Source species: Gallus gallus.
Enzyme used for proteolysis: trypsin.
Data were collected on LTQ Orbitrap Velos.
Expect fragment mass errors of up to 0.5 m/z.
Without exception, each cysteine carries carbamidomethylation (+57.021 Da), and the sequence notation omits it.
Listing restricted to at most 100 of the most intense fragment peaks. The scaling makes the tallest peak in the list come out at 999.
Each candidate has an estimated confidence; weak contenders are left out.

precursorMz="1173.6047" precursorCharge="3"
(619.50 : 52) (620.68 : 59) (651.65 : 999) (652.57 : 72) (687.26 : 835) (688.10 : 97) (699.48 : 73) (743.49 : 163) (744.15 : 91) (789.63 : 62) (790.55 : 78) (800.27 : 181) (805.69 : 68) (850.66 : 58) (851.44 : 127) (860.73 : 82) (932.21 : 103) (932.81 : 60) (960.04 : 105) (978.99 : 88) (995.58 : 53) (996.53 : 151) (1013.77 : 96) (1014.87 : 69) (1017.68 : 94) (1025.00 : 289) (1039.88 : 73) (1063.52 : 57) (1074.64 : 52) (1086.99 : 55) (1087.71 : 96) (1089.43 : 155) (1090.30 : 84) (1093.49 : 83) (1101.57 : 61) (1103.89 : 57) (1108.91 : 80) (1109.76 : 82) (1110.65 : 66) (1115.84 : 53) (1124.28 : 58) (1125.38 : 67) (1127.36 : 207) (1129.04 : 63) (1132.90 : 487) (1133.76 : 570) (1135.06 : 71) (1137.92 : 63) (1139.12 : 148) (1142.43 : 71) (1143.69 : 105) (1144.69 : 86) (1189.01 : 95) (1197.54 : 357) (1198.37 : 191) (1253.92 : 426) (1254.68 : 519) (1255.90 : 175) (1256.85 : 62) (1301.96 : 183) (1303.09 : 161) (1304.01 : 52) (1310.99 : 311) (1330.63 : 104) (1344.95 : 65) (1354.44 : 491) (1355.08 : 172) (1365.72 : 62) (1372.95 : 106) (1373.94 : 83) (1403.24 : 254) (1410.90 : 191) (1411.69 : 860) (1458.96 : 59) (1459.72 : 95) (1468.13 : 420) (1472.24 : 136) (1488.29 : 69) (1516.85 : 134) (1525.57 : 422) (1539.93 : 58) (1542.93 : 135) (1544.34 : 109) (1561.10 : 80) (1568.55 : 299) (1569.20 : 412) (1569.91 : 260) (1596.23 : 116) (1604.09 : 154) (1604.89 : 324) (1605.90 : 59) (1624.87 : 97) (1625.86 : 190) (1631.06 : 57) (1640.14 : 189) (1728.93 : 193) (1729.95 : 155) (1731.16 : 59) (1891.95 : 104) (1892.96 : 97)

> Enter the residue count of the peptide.
It contains 33 residues.

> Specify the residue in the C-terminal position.
That is arginine (R).

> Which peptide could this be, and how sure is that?
AAVAASDLNSLLESEGQYTLLAPTNEAFEKIPR
Confidence: almost certain

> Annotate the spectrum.
y11++ 651.65, y12++ 687.26, b8 699.48, y13++ 743.49, y6 789.63, y15++ 850.66, y7 860.73, y16++ 932.21, b11-H2O 995.58, b11-NH3 or y17++ 996.53, b20++ 1017.68, y18++ 1025.00, y19++ 1089.43, y30+++ 1093.49, b22++ 1109.76, y20++ 1132.90, y21++ 1197.54, y22++ 1253.92, b26++ 1330.63, b27++ 1365.72, y12 1372.95, y12 M+1 1373.94, y25++ 1410.90, y28++ 1568.55, y29++ 1604.09

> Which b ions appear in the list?
b8, b20, b22, b26 and b27.

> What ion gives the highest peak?
m/z 651.65: y11++, the last 11 residues (PTNEAFEKIPR), charge 2+.